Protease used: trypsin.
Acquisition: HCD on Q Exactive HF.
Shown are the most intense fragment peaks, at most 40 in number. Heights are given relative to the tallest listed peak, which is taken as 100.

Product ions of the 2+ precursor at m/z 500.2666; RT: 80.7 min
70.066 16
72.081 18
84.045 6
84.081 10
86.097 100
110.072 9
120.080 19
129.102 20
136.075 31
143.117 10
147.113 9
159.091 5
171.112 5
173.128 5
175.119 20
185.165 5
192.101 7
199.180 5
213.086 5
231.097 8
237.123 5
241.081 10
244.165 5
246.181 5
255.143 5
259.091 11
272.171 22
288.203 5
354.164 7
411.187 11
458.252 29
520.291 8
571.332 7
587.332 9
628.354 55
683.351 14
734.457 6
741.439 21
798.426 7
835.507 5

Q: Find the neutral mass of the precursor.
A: Subtract 1.00728 from the m/z and multiply the result by 2: 998.519 Da.

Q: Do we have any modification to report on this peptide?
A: The answer is no.

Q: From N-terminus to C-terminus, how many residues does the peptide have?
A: Number of residues: 8.

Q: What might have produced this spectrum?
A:
- EEIGLWPR (confidence 99%)

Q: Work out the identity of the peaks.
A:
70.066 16 P immonium
72.081 18 ?
84.045 6 E-H2O immonium
84.081 10 ?
86.097 100 L/I immonium
110.072 9 ?
120.080 19 ?
129.102 20 ?
136.075 31 ?
143.117 10 internal IG-CO
147.113 9 ?
159.091 5 W immonium
171.112 5 internal IG
173.128 5 ?
175.119 20 y1
185.165 5 ?
192.101 7 ?
199.180 5 ?
213.086 5 ?
231.097 8 a2
237.123 5 ?
241.081 10 b2-H2O
244.165 5 ?
246.181 5 ?
255.143 5 y2-NH3
259.091 11 b2
272.171 22 y2
288.203 5 ?
354.164 7 b3-H2O
411.187 11 b4-H2O
458.252 29 y3
520.291 8 ?
571.332 7 y4
587.332 9 ?
628.354 55 y5
683.351 14 ?
734.457 6 ?
741.439 21 y6
798.426 7 ?
835.507 5 ?

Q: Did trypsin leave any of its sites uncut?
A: None were missed.

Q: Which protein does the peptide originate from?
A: Molybdopterin-dependent oxidoreductase (JAZ07_09075, A0A9E4P588, Candidatus Thiodiazotropha), residues 470 to 477; number of other genes with the same peptide: 1.